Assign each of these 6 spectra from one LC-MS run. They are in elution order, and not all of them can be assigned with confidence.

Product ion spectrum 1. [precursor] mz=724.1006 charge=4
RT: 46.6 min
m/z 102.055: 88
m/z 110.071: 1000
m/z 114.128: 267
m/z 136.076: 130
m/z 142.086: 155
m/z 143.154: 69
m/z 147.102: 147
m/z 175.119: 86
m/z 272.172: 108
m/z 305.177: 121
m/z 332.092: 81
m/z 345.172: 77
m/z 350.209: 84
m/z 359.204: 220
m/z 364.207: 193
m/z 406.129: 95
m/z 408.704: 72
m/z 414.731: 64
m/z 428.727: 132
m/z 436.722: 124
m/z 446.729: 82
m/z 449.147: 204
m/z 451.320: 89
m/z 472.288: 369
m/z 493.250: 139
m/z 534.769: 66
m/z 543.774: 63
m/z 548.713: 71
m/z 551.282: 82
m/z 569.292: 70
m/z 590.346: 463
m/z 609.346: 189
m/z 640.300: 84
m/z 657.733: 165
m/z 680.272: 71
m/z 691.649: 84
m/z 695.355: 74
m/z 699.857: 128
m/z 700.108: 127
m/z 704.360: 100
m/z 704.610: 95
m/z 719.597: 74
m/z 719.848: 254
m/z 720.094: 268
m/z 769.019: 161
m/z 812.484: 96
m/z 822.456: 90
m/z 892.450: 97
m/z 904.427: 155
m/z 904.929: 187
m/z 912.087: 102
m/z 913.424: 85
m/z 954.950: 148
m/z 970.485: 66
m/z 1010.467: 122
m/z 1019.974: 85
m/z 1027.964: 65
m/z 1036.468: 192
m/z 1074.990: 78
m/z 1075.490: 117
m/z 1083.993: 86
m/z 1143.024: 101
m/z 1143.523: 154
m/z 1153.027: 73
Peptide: (tmtpro)-AVDHEETPVRY(ph)SSSEVNHLSPR
Confidence: 95%
Chemical formula: C114[13C]7H191N34[15N]2O44P; Protein: Discoidin, CUB and LCCL domain-containing protein 2 (DCBLD2, Q96PD2); Observed mass: 2892.373 Da
What each peak is:
* 102.055 = Imm-E
* 110.071 = Imm-H
* 136.076 = Imm-Y
* 175.119 = y1
* 272.172 = y2
* 305.177 = y5²⁺
* 359.204 = y3
* 364.207 = b4²⁺
* 428.727 = b5²⁺
* 472.288 = y4
* 493.250 = b6²⁺
* 534.769 = b7-H2O²⁺
* 543.774 = b7²⁺
* 590.346 = b3
* 609.346 = y5
* 719.597 = parent-H2O⁴⁺
* 719.848 = parent-NH3⁴⁺
* 720.094 = parent-NH3⁴⁺ isotope
* 822.456 = y7
* 904.427 = y15²⁺
* 904.929 = y15²⁺ isotope
* 954.950 = y16²⁺
* 1010.467 = y17-H2O²⁺
* 1027.964 = b15-NH3²⁺
* 1036.468 = b15²⁺
* 1074.990 = y18-H2O²⁺
* 1075.490 = y18-NH3²⁺
* 1083.993 = y18²⁺
* 1143.024 = b17²⁺
* 1143.523 = y19-H2O²⁺

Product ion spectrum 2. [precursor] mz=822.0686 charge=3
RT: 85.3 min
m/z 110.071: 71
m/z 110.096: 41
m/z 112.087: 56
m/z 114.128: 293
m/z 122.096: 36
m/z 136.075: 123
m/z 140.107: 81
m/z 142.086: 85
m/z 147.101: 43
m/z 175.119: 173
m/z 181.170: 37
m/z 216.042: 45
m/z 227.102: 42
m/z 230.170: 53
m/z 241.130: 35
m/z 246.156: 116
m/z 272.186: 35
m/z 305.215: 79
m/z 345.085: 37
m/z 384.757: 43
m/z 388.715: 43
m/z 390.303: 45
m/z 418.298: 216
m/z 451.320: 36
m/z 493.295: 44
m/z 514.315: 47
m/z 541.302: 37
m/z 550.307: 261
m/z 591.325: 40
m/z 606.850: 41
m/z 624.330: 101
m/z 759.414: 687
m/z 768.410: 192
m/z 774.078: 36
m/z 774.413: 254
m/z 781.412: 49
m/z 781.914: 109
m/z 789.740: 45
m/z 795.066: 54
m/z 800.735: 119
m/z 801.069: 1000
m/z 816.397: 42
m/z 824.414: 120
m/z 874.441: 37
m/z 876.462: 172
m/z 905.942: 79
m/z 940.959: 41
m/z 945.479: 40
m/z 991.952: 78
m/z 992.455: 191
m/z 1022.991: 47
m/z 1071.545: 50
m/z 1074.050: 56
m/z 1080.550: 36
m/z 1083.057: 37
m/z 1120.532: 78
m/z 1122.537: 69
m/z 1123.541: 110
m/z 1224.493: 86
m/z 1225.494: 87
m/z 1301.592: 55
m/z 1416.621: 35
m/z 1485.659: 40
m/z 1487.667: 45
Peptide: (tmtpro)-LPPRSEDIY(ph)ADPAAYVM(ox)R
Confidence: 65%
Other contenders: (tmtpro)-LPPRSEDIYADPAAY(ph)VM(ox)R (25%)
Too few site-determining ions to place the modification firmly.
Protein: Pleckstrin homology domain-containing family A member 6 (PLEKHA6, Q9Y2H5); Observed mass: 2463.184 Da
What each peak is (best match):
* 112.087 = Imm-R-NH3
* 136.075 = Imm-Y
* 175.119 = y1
* 216.042 = Imm-Y(ph)
* 305.215 = cleaved tag
* 384.757 = b4²⁺
* 390.303 = a1
* 418.298 = b1
* 541.302 = b7-H2O²⁺
* 550.307 = b7²⁺
* 591.325 = y5-CH4SO
* 606.850 = b8²⁺
* 759.414 = y7-CH4SO
* 800.735 = parent-CH4SO³⁺
* 816.397 = parent-NH3³⁺
* 874.441 = y8-CH4SO
* 940.959 = b14²⁺
* 945.479 = y9-CH4SO
* 992.455 = y9-NH3
* 1301.592 = y11-CH4SO
* 1416.621 = y12-CH4SO

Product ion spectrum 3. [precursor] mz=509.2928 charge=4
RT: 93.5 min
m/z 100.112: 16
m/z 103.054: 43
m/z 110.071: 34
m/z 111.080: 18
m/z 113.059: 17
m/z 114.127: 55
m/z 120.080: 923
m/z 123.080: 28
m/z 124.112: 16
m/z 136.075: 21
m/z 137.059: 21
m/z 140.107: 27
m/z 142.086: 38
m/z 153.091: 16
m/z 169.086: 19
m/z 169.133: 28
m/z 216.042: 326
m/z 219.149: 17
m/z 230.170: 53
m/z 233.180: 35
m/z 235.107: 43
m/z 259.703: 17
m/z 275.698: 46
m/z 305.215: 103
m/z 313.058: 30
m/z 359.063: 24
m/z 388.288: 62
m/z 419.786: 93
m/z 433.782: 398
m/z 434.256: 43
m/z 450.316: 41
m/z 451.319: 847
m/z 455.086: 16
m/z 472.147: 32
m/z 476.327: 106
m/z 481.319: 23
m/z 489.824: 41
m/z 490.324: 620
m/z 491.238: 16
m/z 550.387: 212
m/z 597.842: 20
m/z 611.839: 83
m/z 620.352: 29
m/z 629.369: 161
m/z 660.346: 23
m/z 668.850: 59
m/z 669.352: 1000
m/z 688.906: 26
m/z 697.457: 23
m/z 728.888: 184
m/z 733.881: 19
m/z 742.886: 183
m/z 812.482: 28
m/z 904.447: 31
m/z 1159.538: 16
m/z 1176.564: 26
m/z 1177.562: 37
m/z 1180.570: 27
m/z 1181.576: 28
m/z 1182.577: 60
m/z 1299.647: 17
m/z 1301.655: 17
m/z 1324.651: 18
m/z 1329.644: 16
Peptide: (tmtpro)-EK(tmtpro)LY(ph)DFVK(tmtpro)
Confidence: 99%
Chemical formula: C74[13C]21H152N13[15N]6O26P; Protein: Phosphatidylinositol 3,4,5-trisphosphate 5-phosphatase 1 (INPP5D, Q92835); Observed mass: 2033.142 Da
What each peak is:
* 120.080 = Imm-F
* 136.075 = Imm-Y
* 216.042 = Imm-Y(ph)
* 275.698 = y2²⁺
* 305.215 = cleaved tag
* 359.063 = int. Y(ph)D
* 433.782 = b2²⁺
* 434.256 = b1
* 451.319 = y1
* 472.147 = int. LY(ph)D
* 481.319 = b3-H2O²⁺
* 490.324 = b3²⁺
* 550.387 = y2
* 611.839 = b4²⁺
* 660.346 = b5-H2O²⁺
* 669.352 = b5²⁺
* 697.457 = y3
* 733.881 = b6-H2O²⁺
* 742.886 = b6²⁺
* 812.482 = y4
* 904.447 = int. K(tmtpro)LY(ph)D

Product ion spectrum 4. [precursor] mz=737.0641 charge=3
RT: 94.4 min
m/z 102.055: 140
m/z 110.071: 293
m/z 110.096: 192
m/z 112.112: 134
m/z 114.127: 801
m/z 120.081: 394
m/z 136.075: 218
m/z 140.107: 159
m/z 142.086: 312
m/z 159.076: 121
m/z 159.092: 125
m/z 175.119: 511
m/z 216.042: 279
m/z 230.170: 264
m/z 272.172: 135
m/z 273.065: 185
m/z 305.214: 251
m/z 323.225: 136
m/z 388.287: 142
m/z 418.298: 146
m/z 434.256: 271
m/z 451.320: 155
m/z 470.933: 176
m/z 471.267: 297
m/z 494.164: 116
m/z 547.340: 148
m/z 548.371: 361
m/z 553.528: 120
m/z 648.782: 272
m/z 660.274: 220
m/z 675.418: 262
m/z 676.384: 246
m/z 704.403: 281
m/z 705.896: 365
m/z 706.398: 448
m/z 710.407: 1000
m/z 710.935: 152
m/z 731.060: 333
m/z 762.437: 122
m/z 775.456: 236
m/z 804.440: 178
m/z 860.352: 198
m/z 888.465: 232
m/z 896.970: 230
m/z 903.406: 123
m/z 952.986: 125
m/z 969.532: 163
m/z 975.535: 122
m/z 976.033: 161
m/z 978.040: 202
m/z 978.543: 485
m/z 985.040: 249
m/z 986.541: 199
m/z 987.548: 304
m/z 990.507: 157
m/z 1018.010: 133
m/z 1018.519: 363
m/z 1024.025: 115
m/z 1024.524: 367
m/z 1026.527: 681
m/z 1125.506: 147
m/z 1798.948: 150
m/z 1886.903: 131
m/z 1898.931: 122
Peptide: (tmtpro)-ELEQLK(tmtpro)AEY(ph)LER
Confidence: 99%
Chemical formula: C83[13C]14H160N19[15N]4O32P; Protein: TBC1 domain family member 2A (TBC1D2, Q9BYX2); Observed mass: 2208.170 Da
What each peak is:
* 102.055 = Imm-E
* 136.075 = Imm-Y
* 175.119 = y1
* 216.042 = Imm-Y(ph)
* 305.214 = cleaved tag
* 434.256 = b1
* 547.340 = b2
* 660.274 = y4
* 675.418 = b6²⁺
* 676.384 = b3
* 704.403 = parent-H3PO4³⁺
* 710.935 = b7²⁺
* 731.060 = parent-H2O³⁺
* 775.456 = b8²⁺
* 804.440 = b4
* 860.352 = y6
* 888.465 = y11²⁺
* 896.970 = b9²⁺

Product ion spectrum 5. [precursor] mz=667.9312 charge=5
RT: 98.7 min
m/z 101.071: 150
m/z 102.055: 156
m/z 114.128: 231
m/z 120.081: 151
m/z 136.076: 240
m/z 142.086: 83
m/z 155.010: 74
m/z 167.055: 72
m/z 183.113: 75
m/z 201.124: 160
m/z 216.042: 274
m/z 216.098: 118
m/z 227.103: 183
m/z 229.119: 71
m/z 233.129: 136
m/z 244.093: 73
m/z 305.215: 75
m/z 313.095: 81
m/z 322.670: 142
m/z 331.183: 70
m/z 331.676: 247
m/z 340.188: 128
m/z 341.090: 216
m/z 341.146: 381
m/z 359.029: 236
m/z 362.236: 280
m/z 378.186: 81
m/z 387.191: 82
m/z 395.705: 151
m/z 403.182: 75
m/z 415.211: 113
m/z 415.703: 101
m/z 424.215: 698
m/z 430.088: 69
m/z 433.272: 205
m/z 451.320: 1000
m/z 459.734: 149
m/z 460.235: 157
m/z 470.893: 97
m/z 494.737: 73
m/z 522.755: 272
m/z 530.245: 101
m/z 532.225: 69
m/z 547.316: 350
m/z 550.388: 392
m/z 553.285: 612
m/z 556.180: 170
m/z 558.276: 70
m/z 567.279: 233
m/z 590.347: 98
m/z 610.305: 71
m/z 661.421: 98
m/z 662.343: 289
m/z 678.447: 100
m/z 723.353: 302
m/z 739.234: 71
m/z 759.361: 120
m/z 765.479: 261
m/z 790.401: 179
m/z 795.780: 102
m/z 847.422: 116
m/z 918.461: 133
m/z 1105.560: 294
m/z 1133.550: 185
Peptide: (tmtpro)-GANDQGASGALSSDLELPENPY(ph)SQVK(tmtpro)
Confidence: 99%
Chemical formula: C127[13C]14H226N33[15N]4O53P; Protein: Cingulin (CGN, Q9P2M7); Observed mass: 3334.620 Da
What each peak is:
* 101.071 = Imm-Q
* 102.055 = Imm-E
* 136.076 = Imm-Y
* 183.113 = int. LS-H2O
* 201.124 = int. LS
* 216.042 = Imm-Y(ph)
* 216.098 = int. SQ
* 227.103 = int. PE
* 229.119 = int. DL
* 244.093 = int. DQ
* 305.215 = cleaved tag
* 313.095 = int. PY(ph)-CO
* 340.188 = int. ELP
* 341.090 = int. PY(ph)
* 341.146 = int. PEN
* 362.236 = b1
* 403.182 = int. LSSD
* 433.272 = b2
* 451.320 = y1
* 547.316 = b3
* 550.388 = y2
* 553.285 = y6²⁺
* 556.180 = int. PY(ph)SQ
* 610.305 = y7²⁺
* 661.421 = y3-NH3
* 662.343 = b4
* 678.447 = y3
* 723.353 = y9²⁺
* 765.479 = y4
* 790.401 = b5
* 847.422 = b6
* 918.461 = b7
* 1105.560 = y6
* 1133.550 = b10

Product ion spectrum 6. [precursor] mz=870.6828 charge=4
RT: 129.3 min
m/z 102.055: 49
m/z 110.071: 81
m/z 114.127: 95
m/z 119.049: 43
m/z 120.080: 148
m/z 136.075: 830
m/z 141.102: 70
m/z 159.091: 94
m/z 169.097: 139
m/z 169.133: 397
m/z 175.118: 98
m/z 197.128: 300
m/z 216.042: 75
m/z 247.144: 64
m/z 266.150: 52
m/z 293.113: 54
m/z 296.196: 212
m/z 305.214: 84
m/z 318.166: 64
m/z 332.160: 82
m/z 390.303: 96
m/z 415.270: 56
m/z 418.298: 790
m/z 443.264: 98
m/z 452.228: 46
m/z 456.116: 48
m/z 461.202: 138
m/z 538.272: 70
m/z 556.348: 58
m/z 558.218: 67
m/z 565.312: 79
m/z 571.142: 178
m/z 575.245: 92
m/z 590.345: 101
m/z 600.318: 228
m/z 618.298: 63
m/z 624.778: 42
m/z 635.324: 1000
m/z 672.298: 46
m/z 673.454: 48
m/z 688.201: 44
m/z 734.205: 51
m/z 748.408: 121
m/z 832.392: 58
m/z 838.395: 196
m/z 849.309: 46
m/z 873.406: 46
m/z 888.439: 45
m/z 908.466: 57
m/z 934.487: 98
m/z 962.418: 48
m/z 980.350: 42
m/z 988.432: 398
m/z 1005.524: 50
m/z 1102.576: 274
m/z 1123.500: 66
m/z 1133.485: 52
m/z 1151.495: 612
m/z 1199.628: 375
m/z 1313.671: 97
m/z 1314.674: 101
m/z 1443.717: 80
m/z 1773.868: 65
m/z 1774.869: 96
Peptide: (tmtpro)-IPY(ph)DDYPVVFLPAYENPPAWIPPHER
Confidence: 99%
Chemical formula: C158[13C]7H233N34[15N]2O45P; Protein: PDZ domain-containing protein 11 (PDZD11, Q5EBL8); Observed mass: 3478.702 Da
What each peak is:
* 102.055 = Imm-E
* 110.071 = Imm-H
* 120.080 = Imm-F
* 136.075 = Imm-Y
* 141.102 = int. PA-CO
* 159.091 = Imm-W
* 169.097 = int. PA
* 169.133 = int. PV-CO
* 175.118 = y1
* 197.128 = int. PV
* 216.042 = Imm-Y(ph)
* 247.144 = int. VF
* 266.150 = int. PPA
* 293.113 = int. YE
* 296.196 = int. PVV
* 305.214 = cleaved tag
* 318.166 = y5²⁺
* 332.160 = int. PAY
* 390.303 = a1
* 418.298 = b1
* 443.264 = int. PVVF
* 452.228 = int. PPAW
* 456.116 = int. PY(ph)D
* 461.202 = int. PAYE
* 538.272 = y4
* 556.348 = int. PVVFL
* 565.312 = int. PPAWI
* 571.142 = int. PY(ph)DD
* 575.245 = int. PAYEN
* 600.318 = y10²⁺
* 618.298 = y5-NH3
* 635.324 = y5
* 672.298 = int. PAYENP
* 734.205 = int. PY(ph)DDY
* 748.408 = y6
* 873.406 = b4
* 934.487 = y7
* 988.432 = b5
* 1005.524 = y8
* 1102.576 = y9
* 1123.500 = a6
* 1133.485 = b6-H2O
* 1151.495 = b6
* 1199.628 = y10
* 1313.671 = y11
* 1314.674 = y11 isotope
* 1773.868 = y15
* 1774.869 = y15 isotope

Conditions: Origin (species): Homo sapiens. Conditions of this sample: strain: Panc 04.03; material: pancreatic cancer cells. The peptides come from proteins digested with trypsin. Recorded with HCD fragmentation (instrument: Orbitrap Exploris 480).